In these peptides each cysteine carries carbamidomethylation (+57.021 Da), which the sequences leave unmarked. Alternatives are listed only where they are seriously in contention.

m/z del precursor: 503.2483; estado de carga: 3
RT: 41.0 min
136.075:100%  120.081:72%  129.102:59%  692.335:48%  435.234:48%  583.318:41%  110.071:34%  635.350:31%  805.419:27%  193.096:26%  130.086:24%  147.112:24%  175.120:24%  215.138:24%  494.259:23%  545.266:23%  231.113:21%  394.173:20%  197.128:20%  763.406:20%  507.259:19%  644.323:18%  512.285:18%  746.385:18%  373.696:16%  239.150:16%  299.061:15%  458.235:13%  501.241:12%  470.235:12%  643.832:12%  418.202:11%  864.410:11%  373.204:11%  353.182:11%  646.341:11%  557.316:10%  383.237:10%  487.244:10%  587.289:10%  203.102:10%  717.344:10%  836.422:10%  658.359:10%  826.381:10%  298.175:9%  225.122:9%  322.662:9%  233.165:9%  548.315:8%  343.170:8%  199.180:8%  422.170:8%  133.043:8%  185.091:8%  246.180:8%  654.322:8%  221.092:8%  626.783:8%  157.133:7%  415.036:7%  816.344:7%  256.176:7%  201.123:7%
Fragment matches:
147.112: y1
394.173: y3
507.259: y4
644.323: y5
322.662: y5²⁺
626.783: y10²⁺
256.176: b2
557.316: b5
717.344: b6
864.410: b7
501.241: b8²⁺
129.102: y1-H2O
130.086: y1-NH3
239.150: b2-NH3
120.081: b2-NH3²⁺
836.422: a7
110.071: imm. H
133.043: imm. C(cam)
Assignment: VRPGFCFHLCSK, 99%
Molecular formula: C67H102N20O16S2 | Monoisotopic mass: 1506.7224 Da | Precursor error: +0.4 ppm | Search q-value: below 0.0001 | Order not fixed by the main ion series: V1-R2, P3-F5, C10-S11

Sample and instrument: Sample species: Nasonia vitripennis. Digestion protease: trypsin. Instrument = Q Exactive HF.